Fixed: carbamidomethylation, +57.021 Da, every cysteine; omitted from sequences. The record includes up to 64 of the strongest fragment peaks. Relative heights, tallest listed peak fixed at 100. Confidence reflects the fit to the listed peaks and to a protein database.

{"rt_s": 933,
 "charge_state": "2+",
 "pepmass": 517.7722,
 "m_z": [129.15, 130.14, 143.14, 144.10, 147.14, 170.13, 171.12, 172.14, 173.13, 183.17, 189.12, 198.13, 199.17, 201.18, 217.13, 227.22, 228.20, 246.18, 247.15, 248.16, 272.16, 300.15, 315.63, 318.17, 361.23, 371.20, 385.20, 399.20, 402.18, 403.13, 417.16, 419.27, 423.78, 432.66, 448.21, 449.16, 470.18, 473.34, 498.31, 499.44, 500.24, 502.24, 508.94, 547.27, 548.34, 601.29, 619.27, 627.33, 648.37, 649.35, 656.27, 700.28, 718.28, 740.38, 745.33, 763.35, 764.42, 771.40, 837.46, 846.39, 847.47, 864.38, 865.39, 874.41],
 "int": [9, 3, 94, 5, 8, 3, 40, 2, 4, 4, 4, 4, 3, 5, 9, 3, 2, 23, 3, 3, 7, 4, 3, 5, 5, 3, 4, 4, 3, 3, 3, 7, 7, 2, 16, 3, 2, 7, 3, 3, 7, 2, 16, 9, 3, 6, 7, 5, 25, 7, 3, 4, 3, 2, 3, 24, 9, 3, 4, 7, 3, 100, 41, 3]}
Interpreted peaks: y(1) +K 147.14 | y(2) +V 246.18 | y(3) +D 361.23 | y(4) +S 448.21 | y(5) +V 547.27 | y(6) +T 648.37 | y(7) +D 763.35 | y(8) +T 864.38 | b(2) +AV 171.12 | b(3) +T 272.16 | y(1)-H2O 129.15 | y(7)-H2O 745.33 | y(8)-H2O 846.39 | b(5)-H2O 470.18 | b(7)-H2O 656.27 | b(8)-H2O 771.40 | a(2) 143.14 | p-H2O^2 508.94 | y(4) M+1 449.16 | y(5) M+1 548.34 | y(6) M+1 649.35 | y(7) M+1 764.42 | y(8) M+1 865.39
Interpretation: AVTDTVSDVK
Probability correct: 99%
Alternative assignments: none found
PTMs: none
Theoretical neutral mass: 1033.5292 Da
Error: +0.7 ppm
Bonds covered: 8 of 9
From protein: Nebulin (NEB, P20929)
Position in protein: 7027-7036

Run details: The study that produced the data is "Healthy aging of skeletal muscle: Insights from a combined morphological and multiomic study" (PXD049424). Sample: Homo sapiens. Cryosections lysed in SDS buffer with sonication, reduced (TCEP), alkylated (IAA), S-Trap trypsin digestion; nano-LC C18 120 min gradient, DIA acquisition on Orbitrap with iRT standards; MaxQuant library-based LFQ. Sample details: material: skeletal muscle biopsy; clinical group: healthy (no neuromuscular disorder); extract: whole tissue protein lysate, tryptic digest. The peptides result from digestion with trypsin. Spectra were recorded on Orbitrap Fusion Lumos using HCD fragmentation. Fragment m/z values are accurate only to about 0.5.